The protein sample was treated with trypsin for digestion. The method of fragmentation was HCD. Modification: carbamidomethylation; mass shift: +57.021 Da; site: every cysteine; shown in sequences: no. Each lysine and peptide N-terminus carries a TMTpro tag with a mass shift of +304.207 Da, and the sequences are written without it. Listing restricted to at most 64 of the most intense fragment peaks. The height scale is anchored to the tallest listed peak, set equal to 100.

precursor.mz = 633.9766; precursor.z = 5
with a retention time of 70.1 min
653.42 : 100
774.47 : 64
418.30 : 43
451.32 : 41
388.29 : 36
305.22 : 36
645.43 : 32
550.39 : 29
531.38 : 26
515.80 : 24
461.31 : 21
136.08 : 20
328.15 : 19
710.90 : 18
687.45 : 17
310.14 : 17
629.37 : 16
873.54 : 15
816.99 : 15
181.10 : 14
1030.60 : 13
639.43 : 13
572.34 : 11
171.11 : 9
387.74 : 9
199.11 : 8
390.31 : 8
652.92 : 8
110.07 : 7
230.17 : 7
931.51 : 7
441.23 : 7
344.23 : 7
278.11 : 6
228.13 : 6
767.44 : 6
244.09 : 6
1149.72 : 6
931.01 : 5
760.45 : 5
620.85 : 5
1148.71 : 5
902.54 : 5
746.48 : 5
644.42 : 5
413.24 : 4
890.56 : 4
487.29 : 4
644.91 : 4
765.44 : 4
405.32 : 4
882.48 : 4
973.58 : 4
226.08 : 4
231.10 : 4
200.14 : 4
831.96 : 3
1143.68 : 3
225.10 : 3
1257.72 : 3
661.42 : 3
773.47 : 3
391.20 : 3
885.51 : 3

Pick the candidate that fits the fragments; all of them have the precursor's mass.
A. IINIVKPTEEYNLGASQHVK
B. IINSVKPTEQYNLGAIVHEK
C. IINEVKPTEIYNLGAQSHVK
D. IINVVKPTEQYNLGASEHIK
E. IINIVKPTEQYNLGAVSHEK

C. Matches (b and y ions) = 18 for A, 4 for B, 26 for C, 4 for D and 4 for E.

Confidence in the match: almost certain, 99%
What each peak is:
  110.07 imm H
  136.08 imm Y
  171.11 int LG
  181.10 int PT-H2O
  199.11 int PT
  200.14 int IN-CO
  225.10 int SH
  226.08 int NE-H2O
  228.13 int IN
  231.10 int TE
  244.09 int NE
  278.11 int YN
  305.22 whole tag
  310.14 int PTE-H2O
  328.15 int PTE
  344.23 y(3)^2
  387.74 y(4)^2
  390.31 a(1)
  391.20 int IYN
  418.30 b(1)
  441.23 int PTEI
  451.32 y(1)
  487.29 y(6)^2
  515.80 y(7)^2
  531.38 b(2)
  550.39 y(2)
  572.34 y(8)^2
  620.85 y(9)-NH3^2
  629.37 y(9)^2
  644.42 b(6)-H2O^2
  644.91 b(6)-NH3^2
  645.43 b(3)
  653.42 b(6)^2
  661.42 int EVK
  687.45 y(3)
  710.90 y(10)^2
  746.48 a(4)
  760.45 int KPTE
  767.44 y(11)^2
  774.47 b(4)
  816.99 b(9)^2
  831.96 y(12)^2
  873.54 b(5)
  882.48 y(13)^2
  885.51 y(5)-NH3
  902.54 y(5)
  931.01 y(14)^2
  931.51 y(14)^2 13C
  973.58 y(6)
  1030.60 y(7)
  1143.68 y(8)
  1257.72 y(9)